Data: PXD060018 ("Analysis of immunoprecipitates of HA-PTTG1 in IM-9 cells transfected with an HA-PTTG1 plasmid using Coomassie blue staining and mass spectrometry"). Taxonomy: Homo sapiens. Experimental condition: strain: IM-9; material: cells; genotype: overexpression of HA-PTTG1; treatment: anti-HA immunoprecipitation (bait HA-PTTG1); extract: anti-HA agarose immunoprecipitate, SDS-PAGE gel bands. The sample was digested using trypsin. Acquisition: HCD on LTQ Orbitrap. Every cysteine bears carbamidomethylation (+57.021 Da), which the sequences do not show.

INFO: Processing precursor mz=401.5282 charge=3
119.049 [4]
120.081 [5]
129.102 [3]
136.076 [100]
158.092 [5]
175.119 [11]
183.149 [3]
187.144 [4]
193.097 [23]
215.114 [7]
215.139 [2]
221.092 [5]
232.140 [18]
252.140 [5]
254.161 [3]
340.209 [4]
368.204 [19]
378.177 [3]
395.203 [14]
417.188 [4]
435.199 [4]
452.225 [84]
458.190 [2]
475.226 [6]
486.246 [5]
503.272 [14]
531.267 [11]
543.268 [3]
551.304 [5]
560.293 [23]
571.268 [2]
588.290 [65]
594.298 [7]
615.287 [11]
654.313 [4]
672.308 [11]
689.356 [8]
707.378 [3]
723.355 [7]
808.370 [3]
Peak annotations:
y1 +R 175.119
y2 +G 232.140
y3 +Y 395.203
y4 +G 452.225
y5 +Y 615.287
y6 +G 672.308
b2 +RP 254.161
b4 +GG 368.204
b5 +Y 531.267
b6 +G 588.290
b8 +YG 808.370
y1-NH3 158.092
y2-NH3 215.114
y3-NH3 378.177
y4-NH3 435.199
a4 340.209
a5 503.272
a6 560.293
internal-GY-CO 193.097
internal-GY 221.092
imm(Y) 136.076
Call: RPGGYGYGYGR (99%)
PTMs: none
Molecular formula: C54H75N17O15
Theoretical neutral mass: 1201.5629 Da
Cleavages seen: 8 of 10
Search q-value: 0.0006
From protein: RNA-binding protein 3 (RBM3, P98179)
Location: 121-131
Protein's organism: Homo sapiens
Measured neutral mass: 1201.563 Da
Order not shown by the fragments: R1-P2